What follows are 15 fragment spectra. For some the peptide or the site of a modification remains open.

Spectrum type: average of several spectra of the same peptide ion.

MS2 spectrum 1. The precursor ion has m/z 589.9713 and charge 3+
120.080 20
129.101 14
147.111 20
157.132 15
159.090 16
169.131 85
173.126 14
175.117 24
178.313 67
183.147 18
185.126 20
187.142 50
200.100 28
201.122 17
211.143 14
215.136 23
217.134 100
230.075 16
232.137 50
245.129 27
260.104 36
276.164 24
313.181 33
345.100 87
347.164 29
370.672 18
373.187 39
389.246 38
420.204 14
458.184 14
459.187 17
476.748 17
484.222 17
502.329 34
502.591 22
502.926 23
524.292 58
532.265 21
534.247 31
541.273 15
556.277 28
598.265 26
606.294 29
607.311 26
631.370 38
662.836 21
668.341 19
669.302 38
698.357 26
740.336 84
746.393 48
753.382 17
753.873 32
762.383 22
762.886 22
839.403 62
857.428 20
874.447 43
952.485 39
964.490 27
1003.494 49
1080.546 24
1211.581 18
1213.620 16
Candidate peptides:
* LMQALMQLVAANHN[Deamidated]GR (99%)
Elemental formula: C74H126N24O22S2
Annotation: y1 at 175.117; a2 at 217.134; y2 at 232.137; b2 at 245.129; int(QAL) at 313.181; y3 at 347.164; y7^2+ at 370.672; b3 at 373.187; y8^2+ at 420.204; y9^2+ at 476.748; y4 at 484.222; y10-NH3^2+ at 532.265; y5 at 598.265; y11^2+ at 606.294; y12^2+ at 662.836; y6 at 669.302; y13^2+ at 698.357; y7 at 740.336; y14-NH3^2+ at 753.873; y14^2+ at 762.383; y14^2+ isotope at 762.886; y8 at 839.403; y9 at 952.485; y10 at 1080.546; y11 at 1211.581

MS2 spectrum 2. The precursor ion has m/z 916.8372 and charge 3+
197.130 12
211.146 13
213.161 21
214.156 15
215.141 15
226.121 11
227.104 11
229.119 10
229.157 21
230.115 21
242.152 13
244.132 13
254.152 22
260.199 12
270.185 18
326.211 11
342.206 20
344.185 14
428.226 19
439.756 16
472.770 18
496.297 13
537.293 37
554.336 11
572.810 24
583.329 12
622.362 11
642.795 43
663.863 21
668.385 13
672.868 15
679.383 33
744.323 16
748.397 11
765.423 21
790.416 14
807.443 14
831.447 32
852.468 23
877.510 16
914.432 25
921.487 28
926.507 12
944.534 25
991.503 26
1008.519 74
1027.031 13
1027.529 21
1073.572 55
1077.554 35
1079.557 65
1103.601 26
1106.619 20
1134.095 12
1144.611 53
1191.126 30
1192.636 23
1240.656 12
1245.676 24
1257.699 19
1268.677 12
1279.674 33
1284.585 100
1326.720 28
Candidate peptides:
* LVPPLVFNYLEALSLASNQGSQFLK (90%)
Elemental formula: C129H202N30O36
Annotation: b2 at 213.161; y2 at 260.199; int(PPLVF) at 554.336; y5 at 622.362; int(PPLVFN) at 668.385; y6 at 679.383; y7-NH3 at 790.416; y7 at 807.443; y8 at 921.487; y9 at 1008.519; y10 at 1079.557; y11 at 1192.636; y23^2+ at 1268.677; y12 at 1279.674

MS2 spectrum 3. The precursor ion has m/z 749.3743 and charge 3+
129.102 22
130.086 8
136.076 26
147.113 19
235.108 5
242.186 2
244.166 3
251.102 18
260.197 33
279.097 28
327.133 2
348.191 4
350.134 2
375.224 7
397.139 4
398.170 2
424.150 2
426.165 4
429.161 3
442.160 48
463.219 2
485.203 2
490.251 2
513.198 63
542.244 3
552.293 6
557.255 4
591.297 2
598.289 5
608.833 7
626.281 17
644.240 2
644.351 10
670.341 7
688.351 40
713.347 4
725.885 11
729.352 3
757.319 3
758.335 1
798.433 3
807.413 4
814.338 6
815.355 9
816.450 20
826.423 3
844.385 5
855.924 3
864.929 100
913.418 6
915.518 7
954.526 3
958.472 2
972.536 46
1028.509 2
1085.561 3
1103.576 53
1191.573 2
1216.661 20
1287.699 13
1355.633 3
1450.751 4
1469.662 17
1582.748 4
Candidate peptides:
* M[Oxidation]ELKDYYAIMGVKPTDDLK (99%)
Elemental formula: C100H160N22O32S2
Annotation: y1-H2O at 129.102; y1-NH3 at 130.086; immonium Y at 136.076; y1 at 147.113; int(YA) at 235.108; y2-H2O at 242.186; int(DY-CO) at 251.102; y2 at 260.197; int(DY) at 279.097; int(YY) at 327.133; int(YAI) at 348.191; y3 at 375.224; int(YYA) at 398.170; int(PTDD) at 429.161; int(DYY) at 442.160; y4 at 490.251; int(DYYA) at 513.198; int(PTDDL) at 542.244; y10^2+ at 552.293; y5 at 591.297; y11^2+ at 608.833; y12^2+ at 644.351; y6-H2O at 670.341; y6 at 688.351; y13^2+ at 725.885; y7-H2O at 798.433; y14^2+ at 807.413; y7 at 816.450; y15-H2O^2+ at 855.924; y15^2+ at 864.929; y8 at 915.518; y9-H2O at 954.526; y9 at 972.536; y10-H2O at 1085.561; y10 at 1103.576; y11 at 1216.661; y12 at 1287.699; y13 at 1450.751

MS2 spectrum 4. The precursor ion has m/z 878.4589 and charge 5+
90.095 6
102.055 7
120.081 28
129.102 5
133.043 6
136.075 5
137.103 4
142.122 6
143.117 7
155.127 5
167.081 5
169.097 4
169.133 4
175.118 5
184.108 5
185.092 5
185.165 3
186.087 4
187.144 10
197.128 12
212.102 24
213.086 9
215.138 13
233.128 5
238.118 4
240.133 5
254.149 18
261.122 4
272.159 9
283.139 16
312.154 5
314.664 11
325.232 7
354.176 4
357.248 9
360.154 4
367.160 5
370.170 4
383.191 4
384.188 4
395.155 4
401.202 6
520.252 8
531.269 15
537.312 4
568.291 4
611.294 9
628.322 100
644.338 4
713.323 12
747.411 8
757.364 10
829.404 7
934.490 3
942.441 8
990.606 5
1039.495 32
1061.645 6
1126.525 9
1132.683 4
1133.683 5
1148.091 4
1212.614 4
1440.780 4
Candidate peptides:
* LTGLEGEQLGIVSLREALEKAEEAGVDLVEISPNAEPPVC[Carbamidomethyl]R (60%)
Annotation: immonium E at 102.055; immonium C(cam) at 133.043; int(SP-H2O) at 167.081; y1 at 175.118; int(PN-CO) at 184.108; int(SP) at 185.092; int(NA) at 186.087; a2 at 187.144; b2-H2O at 197.128; int(PN) at 212.102; b2 at 215.138; b3-H2O at 254.149; b3 at 272.159; int(PNA) at 283.139; y5^2+ at 314.664; int(SPNA) at 370.170; int(TGLE) at 401.202; y9^2+ at 520.252; y4 at 531.269; y5-NH3 at 611.294; y5 at 628.322; y6 at 757.364; y8 at 942.441; y9 at 1039.495; y10 at 1126.525

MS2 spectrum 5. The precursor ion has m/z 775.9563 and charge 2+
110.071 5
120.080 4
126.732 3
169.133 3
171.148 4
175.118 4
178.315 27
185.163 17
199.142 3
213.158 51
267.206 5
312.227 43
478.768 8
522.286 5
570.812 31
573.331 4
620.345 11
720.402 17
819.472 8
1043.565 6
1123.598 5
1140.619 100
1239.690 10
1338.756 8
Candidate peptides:
* LVVVPSHVFGEVLR (99%)
Elemental formula: C73H119N19O18
Annotation: immonium H at 110.071; immonium F at 120.080; int(VV-CO) at 171.148; y1 at 175.118; a2 at 185.163; int(VV) at 199.142; b2 at 213.158; b3 at 312.227; y8^2+ at 478.768; y9^2+ at 522.286; y10^2+ at 570.812; y5 at 573.331; y11^2+ at 620.345; y6 at 720.402; y7 at 819.472; y9 at 1043.565; y10-NH3 at 1123.598; y10 at 1140.619; y11 at 1239.690; y12 at 1338.756

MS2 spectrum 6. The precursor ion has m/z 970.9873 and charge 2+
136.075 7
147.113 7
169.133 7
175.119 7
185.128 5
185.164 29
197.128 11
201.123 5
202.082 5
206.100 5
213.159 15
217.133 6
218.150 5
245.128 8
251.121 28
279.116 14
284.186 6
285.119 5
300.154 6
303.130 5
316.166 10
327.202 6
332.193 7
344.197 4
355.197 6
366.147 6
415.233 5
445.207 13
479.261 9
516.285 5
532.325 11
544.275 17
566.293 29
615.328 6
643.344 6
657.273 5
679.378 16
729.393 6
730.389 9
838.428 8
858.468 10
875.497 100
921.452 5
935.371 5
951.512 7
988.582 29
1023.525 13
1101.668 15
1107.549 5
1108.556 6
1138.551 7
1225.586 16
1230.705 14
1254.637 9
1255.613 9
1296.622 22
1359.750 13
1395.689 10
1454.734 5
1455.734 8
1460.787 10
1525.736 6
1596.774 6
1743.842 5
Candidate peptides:
* MFSN[Deamidated]TEELLPVISFNAK (99%)
Elemental formula: C88H137N19O28S
Annotation: y1 at 147.113; int(PV-CO) at 169.133; int(VI-CO) at 185.164; int(PV) at 197.128; y2-NH3 at 201.123; int(VI) at 213.159; y2 at 218.150; a2 at 251.121; b2 at 279.116; y3 at 332.193; b3 at 366.147; y4 at 479.261; y5 at 566.293; y6 at 679.378; y8-NH3 at 858.468; y8 at 875.497; y9 at 988.582; y10 at 1101.668; y11 at 1230.705; y12 at 1359.750; y13 at 1460.787

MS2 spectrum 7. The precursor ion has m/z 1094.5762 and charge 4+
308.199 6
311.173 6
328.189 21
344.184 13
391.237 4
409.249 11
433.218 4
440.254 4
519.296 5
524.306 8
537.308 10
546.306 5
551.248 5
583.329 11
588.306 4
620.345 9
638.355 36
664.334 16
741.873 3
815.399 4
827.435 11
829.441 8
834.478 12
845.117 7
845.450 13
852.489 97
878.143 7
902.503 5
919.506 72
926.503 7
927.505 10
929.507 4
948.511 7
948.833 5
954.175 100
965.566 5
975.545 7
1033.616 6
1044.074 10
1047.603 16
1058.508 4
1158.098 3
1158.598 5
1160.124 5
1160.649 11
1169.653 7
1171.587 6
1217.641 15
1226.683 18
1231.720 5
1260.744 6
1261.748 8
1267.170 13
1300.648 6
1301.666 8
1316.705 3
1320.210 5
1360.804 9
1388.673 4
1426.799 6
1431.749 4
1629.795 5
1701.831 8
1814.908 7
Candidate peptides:
* M[Oxidation]KVEALANFPIERDLVVDMTHFIESLEAIKPYIIGNSR (90%)
Elemental formula: C197H316N50O58S2
Annotation: int(DLV) at 328.189; y4 at 433.218; b4-CH4SO at 440.254; y9^2+ at 524.306; y5 at 546.306; y22^3+ at 845.117; y22^3+ isotope at 845.450; y23^3+ at 878.143; y8 at 919.506; y25^3+ at 954.175; y17^2+ at 975.545; y18^2+ at 1044.074; y9 at 1047.603; y20^2+ at 1160.124; y21^2+ at 1217.641; y11 at 1231.720; y22^2+ at 1267.170; y23^2+ at 1316.705

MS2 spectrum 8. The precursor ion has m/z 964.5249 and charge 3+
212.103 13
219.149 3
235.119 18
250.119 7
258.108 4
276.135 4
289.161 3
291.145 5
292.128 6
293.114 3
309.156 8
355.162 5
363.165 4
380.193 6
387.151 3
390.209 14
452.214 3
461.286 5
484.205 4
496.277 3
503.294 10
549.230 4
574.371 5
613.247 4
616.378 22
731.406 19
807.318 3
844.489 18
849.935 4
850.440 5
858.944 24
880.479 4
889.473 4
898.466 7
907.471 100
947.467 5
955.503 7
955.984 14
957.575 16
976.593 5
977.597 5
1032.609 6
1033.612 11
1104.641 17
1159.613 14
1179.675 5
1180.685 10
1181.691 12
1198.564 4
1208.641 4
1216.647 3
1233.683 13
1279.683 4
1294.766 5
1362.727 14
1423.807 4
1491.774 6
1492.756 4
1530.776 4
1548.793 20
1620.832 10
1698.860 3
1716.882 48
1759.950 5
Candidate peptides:
* LLPHIPADQFPAQALAC[Carbamidomethyl]ELYKVAGIR (60%)
Annotation: b4 at 461.286; b5 at 574.371; y16^2+ at 880.479; y10 at 1208.641; y11 at 1279.683; y16 at 1759.950

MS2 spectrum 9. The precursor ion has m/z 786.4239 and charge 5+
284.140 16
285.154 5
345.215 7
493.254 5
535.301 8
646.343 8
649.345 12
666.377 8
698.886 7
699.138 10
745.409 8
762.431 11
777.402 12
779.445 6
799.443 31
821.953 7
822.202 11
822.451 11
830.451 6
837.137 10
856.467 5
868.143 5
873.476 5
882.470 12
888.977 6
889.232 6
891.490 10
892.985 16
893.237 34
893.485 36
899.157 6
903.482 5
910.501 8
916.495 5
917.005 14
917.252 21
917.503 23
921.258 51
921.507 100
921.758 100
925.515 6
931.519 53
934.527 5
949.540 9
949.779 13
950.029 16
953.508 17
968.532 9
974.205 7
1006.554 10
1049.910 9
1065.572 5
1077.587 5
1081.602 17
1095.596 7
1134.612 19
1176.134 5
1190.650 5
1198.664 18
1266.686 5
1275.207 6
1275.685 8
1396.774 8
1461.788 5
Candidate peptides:
* MIIGN[Deamidated]IHN[Deamidated]LQPWLPQELRQAIEHIKAHVTAETPK (90%)
Elemental formula: C177H283N49O50S
Annotation: y3 at 345.215; y6 at 646.343; y12^2+ at 666.377; y7 at 745.409; y21^3+ at 799.443; y22^3+ at 837.137; y8 at 882.470; y23^3+ at 899.157; y24^3+ at 931.519; y9 at 953.508; y25^3+ at 974.205; y19-NH3^2+ at 1077.587; y10 at 1081.602; y21^2+ at 1198.664; y24^2+ at 1396.774

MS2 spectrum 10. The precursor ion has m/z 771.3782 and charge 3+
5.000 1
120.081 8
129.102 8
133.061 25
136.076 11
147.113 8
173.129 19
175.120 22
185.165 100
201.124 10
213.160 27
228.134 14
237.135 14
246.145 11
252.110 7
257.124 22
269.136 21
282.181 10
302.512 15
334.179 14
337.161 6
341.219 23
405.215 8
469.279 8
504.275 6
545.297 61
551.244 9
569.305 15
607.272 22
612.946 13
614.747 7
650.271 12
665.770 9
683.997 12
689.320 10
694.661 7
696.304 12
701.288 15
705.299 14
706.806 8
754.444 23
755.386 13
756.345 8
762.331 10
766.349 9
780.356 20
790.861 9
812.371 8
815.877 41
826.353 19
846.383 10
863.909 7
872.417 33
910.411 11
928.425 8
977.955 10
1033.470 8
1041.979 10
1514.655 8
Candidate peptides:
* LVQQLAHQGHC[Carbamidomethyl]DGDALHVSLN (90%)
Elemental formula: C97H154N32O32S
Annotation: y1 at 133.061; a2 at 185.165; b2 at 213.160; y2-H2O at 228.134; y2 at 246.145; int(AHQ) at 337.161; b3 at 341.219; b4 at 469.279; y5 at 569.305; b14^2+ at 780.356; b15^2+ at 815.877; b16-NH3^2+ at 863.909; b16^2+ at 872.417; y18-NH3^2+ at 977.955; y19-NH3^2+ at 1041.979

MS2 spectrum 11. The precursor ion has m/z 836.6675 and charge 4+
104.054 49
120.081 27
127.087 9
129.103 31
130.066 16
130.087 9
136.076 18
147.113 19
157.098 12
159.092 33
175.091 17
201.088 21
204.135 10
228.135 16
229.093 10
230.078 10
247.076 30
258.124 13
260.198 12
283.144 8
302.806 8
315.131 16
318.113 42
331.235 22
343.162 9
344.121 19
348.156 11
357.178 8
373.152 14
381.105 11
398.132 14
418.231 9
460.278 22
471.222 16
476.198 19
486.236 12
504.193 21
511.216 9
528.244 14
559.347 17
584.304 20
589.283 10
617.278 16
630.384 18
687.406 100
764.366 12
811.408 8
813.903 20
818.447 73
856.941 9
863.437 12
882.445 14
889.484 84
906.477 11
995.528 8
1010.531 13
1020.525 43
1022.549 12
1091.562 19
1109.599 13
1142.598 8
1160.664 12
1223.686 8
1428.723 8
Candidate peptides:
* MDAWLSGPNANKIEVVIANNDAMAMGAVEALK (99%)
Elemental formula: C144H235N39O46S3
Annotation: immonium M at 104.054; y1-H2O at 129.103; y1-NH3 at 130.087; y1 at 147.113; immonium W at 159.092; int(EA) at 201.088; int(GAV) at 228.135; int(NN) at 229.093; int(ND) at 230.078; b2 at 247.076; int(AW) at 258.124; y2 at 260.198; int(PNA) at 283.144; b3 at 318.113; y3 at 331.235; int(NND) at 344.121; int(GAVE) at 357.178; int(DAW) at 373.152; y4 at 460.278; a4 at 476.198; int(DAWL) at 486.236; b4 at 504.193; y5 at 559.347; a5 at 589.283; b5 at 617.278; y6 at 630.384; y7 at 687.406; b14^2+ at 764.366; b15^2+ at 813.903; y8 at 818.447; b16^2+ at 863.437; y9 at 889.484; y10 at 1020.525; y11 at 1091.562; y22-NH3^2+ at 1142.598

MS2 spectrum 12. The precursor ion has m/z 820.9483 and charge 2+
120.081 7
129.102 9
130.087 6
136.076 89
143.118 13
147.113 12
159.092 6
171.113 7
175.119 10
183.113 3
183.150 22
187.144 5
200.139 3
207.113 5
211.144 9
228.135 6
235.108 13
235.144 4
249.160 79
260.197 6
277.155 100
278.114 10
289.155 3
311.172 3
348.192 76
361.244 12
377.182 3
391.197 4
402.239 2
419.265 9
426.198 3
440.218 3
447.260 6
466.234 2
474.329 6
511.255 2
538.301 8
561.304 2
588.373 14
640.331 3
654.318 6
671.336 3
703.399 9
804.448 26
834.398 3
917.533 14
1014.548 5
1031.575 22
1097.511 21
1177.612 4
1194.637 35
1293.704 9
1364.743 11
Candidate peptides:
* LYAVYNLTDNLTLK (99%)
Elemental formula: C76H121N17O23
Annotation: y1-H2O at 129.102; y1-NH3 at 130.087; immonium Y at 136.076; int(AV-CO) at 143.118; y1 at 147.113; int(AV) at 171.113; int(NL-CO) at 200.139; int(YA-CO) at 207.113; int(NL) at 228.135; int(YA) at 235.108; a2 at 249.160; y2 at 260.197; b2 at 277.155; int(YN) at 278.114; b3 at 348.192; y3 at 361.244; int(VYN) at 377.182; int(YNL) at 391.197; a4 at 419.265; b4 at 447.260; y4 at 474.329; y5 at 588.373; y6 at 703.399; y7 at 804.448; y8 at 917.533; y9-NH3 at 1014.548; y9 at 1031.575; y10-NH3 at 1177.612; y10 at 1194.637; y11 at 1293.704; y12 at 1364.743

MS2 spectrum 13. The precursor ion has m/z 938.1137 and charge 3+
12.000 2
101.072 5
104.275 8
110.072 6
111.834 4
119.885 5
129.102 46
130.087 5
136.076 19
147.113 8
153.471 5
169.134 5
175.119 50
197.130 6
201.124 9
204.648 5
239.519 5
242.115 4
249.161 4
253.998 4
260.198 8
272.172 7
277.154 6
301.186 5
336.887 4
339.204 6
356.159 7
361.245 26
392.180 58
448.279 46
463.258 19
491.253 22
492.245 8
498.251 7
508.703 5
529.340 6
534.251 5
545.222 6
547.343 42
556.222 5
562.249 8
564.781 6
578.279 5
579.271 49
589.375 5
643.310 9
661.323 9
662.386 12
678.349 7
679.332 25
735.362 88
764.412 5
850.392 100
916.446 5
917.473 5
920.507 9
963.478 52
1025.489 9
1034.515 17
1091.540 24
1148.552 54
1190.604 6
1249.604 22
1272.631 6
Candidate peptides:
* MKDLSSN[Deamidated]TQALTGTNTGGAIDGVSTTDR (45%)
* MKDLSSNTQALTGTN[Deamidated]TGGAIDGVSTTDR (40%)
Annotation for the leading candidate: immonium Q at 101.072; y1 at 175.119; int(LS) at 201.124; y4 at 492.245; y5-NH3 at 562.249; y5 at 579.271; y6-NH3 at 661.323; y6 at 678.349; y7 at 735.362; y8 at 850.392; b19-H2O^2+ at 916.446; y9 at 963.478; y10 at 1034.515; y11 at 1091.540; y12 at 1148.552; b11 at 1190.604; y13 at 1249.604

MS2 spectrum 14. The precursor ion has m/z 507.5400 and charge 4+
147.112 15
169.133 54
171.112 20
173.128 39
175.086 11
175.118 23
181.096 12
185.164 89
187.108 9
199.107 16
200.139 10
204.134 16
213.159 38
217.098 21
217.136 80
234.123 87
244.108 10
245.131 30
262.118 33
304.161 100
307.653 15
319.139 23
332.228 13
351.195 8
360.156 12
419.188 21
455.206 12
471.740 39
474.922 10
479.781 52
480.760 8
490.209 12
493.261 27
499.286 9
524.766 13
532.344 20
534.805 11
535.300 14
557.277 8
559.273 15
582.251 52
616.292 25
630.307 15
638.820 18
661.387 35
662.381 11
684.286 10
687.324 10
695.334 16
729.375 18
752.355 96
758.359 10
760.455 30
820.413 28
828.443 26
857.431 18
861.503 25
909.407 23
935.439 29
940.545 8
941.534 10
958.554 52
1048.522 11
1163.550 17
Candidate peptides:
* LVVAKN[Deamidated]SDIQPTVESLKGK (99%)
Elemental formula: C89H155N23O30
Annotation: y1 at 147.112; a2 at 185.164; y2-NH3 at 187.108; y2 at 204.134; b2 at 213.159; y3 at 332.228; y9^2+ at 479.781; y5 at 532.344; y10-H2O^2+ at 534.805; b10^2+ at 535.300; y6 at 661.387; y6 isotope at 662.381; y7 at 760.455; b8 at 828.443; y8 at 861.503; y9-H2O at 940.545; b9 at 941.534; y9 at 958.554

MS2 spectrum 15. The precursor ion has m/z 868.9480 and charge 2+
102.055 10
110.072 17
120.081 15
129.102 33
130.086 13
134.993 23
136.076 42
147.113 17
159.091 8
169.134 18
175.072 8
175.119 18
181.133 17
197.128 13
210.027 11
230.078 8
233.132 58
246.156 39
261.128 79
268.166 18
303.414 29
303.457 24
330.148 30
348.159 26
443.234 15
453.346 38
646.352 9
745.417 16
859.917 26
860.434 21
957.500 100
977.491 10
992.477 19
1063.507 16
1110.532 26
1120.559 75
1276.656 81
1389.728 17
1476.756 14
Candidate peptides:
* M[Oxidation]LSIGVYPDVTLADAR (99%)
Elemental formula: C76H125N19O25S
Annotation: immonium Y at 136.076; y1 at 175.119; b2-CH4SO at 197.128; a2 at 233.132; y2 at 246.156; b2 at 261.128; b3-H2O at 330.148; b3 at 348.159; b4-H2O at 443.234; y6 at 646.352; y7 at 745.417; y9 at 957.500; b9 at 992.477; y10 at 1120.559; y12 at 1276.656; y13 at 1389.728; y14 at 1476.756

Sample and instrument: Biological source: Escherichia coli. Fragmented using HCD.